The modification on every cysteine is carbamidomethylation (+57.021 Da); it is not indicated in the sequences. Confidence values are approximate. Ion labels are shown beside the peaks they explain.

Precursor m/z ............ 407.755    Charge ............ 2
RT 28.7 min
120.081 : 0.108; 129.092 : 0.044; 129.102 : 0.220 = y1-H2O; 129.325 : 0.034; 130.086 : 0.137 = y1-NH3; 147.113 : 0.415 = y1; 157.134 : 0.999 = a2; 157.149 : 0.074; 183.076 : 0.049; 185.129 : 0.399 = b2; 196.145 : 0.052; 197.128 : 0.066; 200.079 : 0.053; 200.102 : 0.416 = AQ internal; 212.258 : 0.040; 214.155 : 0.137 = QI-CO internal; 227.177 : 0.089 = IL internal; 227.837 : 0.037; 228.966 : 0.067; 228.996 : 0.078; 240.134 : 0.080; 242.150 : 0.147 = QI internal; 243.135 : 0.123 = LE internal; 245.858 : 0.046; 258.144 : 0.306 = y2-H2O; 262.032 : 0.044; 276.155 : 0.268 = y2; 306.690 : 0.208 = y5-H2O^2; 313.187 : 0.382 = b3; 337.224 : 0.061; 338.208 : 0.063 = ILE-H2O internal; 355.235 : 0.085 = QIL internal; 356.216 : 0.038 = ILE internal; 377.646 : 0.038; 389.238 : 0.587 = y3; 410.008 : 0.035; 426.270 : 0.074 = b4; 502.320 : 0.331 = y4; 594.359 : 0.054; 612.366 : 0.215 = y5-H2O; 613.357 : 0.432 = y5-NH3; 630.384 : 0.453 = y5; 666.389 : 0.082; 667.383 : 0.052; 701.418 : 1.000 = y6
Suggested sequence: LAQILEK
Confidence: 0.99
Also possible: none
Theoretical neutral mass: 813.4960 Da; Share of listed intensity explained: 86%; Observed mass: 813.495 Da

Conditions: Recorded for this sample: organism: Metallosphaera javensis; material: whole cells; treatment: none (host monoculture). Proteins were proteolysed with trypsin. Instrument = Orbitrap Exploris 480; fragmentation = HCD.